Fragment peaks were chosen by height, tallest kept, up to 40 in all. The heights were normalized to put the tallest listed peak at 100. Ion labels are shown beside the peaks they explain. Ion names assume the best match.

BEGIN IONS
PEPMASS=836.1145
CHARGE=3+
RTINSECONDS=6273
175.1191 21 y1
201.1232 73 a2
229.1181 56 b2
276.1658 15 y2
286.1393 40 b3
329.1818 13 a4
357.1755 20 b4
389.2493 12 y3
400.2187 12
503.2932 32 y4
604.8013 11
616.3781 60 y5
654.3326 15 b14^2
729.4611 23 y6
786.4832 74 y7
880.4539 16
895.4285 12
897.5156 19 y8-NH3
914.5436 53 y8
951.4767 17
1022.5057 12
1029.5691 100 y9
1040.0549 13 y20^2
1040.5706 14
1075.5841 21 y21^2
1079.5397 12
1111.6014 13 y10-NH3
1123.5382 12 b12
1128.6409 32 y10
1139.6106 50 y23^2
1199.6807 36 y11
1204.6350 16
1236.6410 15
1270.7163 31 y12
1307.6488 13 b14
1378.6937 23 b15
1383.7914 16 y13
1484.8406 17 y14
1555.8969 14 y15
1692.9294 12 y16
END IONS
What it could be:
1. VEGAAGETVHATIAAVDQGILNLTR, 0.99
PTMs: none; Calculated mass: 2505.3187 Da; Precursor error: +1.2 ppm; Intensity explained: 87%; Protein: Alpha-2-macroglobulin domain protein (Pden_2364, A1B4L0); Residues: 1090-1114; Taxon: Paracoccus denitrificans

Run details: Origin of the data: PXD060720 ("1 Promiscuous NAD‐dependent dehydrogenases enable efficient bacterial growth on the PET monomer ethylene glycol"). The sample was prepared from Paracoccus denitrificans SD1. Conditions of this sample: material: cells. The digest was prepared with trypsin. Note that the data were acquired on Orbitrap Exploris 480 with HCD fragmentation.